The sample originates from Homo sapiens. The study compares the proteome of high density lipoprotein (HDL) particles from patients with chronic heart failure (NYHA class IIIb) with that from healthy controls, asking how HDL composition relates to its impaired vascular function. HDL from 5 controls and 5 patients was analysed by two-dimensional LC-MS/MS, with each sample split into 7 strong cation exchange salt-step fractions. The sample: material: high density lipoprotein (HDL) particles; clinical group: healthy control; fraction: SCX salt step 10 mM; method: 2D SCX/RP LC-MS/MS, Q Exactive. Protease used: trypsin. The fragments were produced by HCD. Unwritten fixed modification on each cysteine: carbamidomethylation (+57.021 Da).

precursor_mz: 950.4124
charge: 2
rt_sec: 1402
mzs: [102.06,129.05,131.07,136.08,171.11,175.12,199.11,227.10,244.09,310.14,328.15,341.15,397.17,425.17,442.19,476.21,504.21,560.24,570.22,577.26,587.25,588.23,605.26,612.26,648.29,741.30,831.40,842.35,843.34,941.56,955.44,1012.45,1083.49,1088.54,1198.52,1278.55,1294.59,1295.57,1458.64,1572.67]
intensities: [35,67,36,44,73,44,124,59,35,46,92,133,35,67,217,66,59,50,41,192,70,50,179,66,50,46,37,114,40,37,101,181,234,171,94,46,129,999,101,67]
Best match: TPENYPN[Deamidated]AGLTENYCR [99%]
Mods: deamidation on N7; Elemental formula: C80H118N22O30S; Monoisotopic mass: 1898.8105 Da; Bonds covered: 11 of 15; From protein: Apolipoprotein(a) (LPA, P08519); Location: 1537-1552; Protein's organism: Homo sapiens; Measured neutral mass: 1898.810 Da
What each peak is: [(175.12, "y1"), (612.26, "y4"), (741.30, "y5"), (842.35, "y6"), (1012.45, "y8"), (1083.49, "y9"), (1198.52, "y10"), (1295.57, "y11"), (648.29, "y11(2+)"), (1458.64, "y12"), (1572.67, "y13"), (199.11, "b2"), (328.15, "b3"), (442.19, "b4"), (605.26, "b5"), (1278.55, "y11-17"), (310.14, "b3-18"), (425.17, "b4-17"), (587.25, "b5-18"), (588.23, "b5-17"), (171.11, "a2"), (577.26, "a5"), (227.10, "int PE"), (244.09, "int EN"), (341.15, "int PEN"), (504.21, "int PENY"), (102.06, "immonium E"), (136.08, "immonium Y")]